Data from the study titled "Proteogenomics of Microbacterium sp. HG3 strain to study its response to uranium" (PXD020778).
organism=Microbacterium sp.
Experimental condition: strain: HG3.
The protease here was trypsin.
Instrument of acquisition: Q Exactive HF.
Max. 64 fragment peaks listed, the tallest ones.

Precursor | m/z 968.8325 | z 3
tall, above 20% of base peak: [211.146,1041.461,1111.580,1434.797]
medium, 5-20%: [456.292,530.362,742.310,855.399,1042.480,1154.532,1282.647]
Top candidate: DAFHAEAIDALQSTPILPGTLGDDAPLR
Posterior probability: 0.90
Other contenders: n/a
Modifications: none
Chemical formula: C128H202N34O43
Error: +3.2 ppm
Matched intensity: 92%
Stretches of unproven order: D1-A7, D9-A10, Q12-T14, P15-L17, P18-D24, A25-R28
Fragment matches: 211.146 int. PI; 456.292 y4; 742.310 b7; 855.399 b8; 1041.461 b10; 1111.580 y11; 1154.532 b11; 1434.797 y14